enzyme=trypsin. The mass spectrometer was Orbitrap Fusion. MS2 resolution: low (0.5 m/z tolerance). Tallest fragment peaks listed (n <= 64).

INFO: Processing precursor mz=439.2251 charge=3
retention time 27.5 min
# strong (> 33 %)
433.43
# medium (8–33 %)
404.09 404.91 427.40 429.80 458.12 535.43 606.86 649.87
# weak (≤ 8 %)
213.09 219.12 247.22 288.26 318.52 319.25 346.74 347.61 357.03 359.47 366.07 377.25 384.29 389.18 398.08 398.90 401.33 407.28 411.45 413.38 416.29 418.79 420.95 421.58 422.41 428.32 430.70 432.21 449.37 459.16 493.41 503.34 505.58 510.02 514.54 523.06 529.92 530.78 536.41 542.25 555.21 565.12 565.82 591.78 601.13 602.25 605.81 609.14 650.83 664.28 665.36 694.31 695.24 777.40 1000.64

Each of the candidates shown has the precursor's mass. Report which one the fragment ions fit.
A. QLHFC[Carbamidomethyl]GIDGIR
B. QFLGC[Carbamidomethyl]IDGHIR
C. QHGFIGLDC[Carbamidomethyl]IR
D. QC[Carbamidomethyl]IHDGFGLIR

Answer: D
Matched b and y ion counts: 3 for A, 5 for B, 3 for C and 8 for D.

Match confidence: very likely
Other contenders: QC[Carbamidomethyl]IHDGFGLLR, long shot
Interpreted peaks (first sequence):
288.26	y2
401.33	y3
429.80	b7^2
433.43	prec-18^3